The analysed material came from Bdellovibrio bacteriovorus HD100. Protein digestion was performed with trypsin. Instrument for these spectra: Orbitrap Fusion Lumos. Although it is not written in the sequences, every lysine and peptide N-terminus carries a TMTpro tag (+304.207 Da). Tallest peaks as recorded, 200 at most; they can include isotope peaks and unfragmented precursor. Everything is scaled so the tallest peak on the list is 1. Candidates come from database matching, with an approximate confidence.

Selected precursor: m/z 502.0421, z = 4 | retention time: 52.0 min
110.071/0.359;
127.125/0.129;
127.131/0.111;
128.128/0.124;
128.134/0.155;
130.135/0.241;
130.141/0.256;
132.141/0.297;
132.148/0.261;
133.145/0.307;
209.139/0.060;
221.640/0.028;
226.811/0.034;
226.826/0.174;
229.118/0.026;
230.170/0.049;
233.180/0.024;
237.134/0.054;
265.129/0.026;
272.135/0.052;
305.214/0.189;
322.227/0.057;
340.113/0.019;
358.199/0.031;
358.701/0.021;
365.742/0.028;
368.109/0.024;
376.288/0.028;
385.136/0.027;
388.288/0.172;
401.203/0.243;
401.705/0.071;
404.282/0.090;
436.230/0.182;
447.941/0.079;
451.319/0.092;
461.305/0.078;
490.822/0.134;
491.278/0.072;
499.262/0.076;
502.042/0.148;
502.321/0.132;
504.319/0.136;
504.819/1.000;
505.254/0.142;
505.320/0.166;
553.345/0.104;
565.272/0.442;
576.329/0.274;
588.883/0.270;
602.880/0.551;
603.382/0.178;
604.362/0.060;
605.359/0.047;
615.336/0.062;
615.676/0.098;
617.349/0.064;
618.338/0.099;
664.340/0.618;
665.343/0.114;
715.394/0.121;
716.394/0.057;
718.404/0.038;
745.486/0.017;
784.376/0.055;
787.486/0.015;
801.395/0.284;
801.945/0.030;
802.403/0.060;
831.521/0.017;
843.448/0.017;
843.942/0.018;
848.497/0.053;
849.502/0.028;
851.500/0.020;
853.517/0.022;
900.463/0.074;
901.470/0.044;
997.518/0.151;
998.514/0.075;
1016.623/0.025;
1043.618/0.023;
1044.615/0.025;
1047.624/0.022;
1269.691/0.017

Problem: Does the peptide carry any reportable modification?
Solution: No, none to report.

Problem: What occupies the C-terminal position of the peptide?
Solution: Arginine, written R.

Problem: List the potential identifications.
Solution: VGDKPVHVEFNR (prob. 99%)

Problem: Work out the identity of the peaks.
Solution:
mz,ion
504.819,b4++
664.340,y5+
602.880,b6++
565.272,y4+
110.071,immonium H
133.145,reporter ion
132.141,reporter ion
801.395,y6+
576.329,b3+
132.148,reporter ion
130.141,reporter ion
401.203,y6++
130.135,reporter ion
305.214,intact tag
436.230,y3+
603.382,b6++ isotope
505.320,b4++ isotope
128.134,reporter ion
997.518,y8+
502.042,precursor++++
127.125,reporter ion
128.128,reporter ion
665.343,y5+ isotope
127.131,reporter ion
553.345,b5++
404.282,b1+
447.941,b7+++
461.305,b2+
499.262,y8++
998.514,y8+ isotope
900.463,y7+
401.705,y6++ isotope
209.139,int(VH-CO)
802.403,y6+ isotope
784.376,y6-NH3+
237.134,int(VH)
272.135,y2-NH3+
605.359,int(GDK)
901.470,y7+ isotope
376.288,a1+
229.118,int(VE)

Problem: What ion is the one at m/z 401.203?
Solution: The m/z 401.203 peak is y6++, meaning the last 6 residues (HVEFNR), charge 2+.

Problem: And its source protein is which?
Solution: histidine kinase (Bd0584, Q6MQ95), residues 389 to 400.

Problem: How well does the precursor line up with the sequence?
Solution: Theoretical m/z = 502.0423, thus error = -0.4 ppm.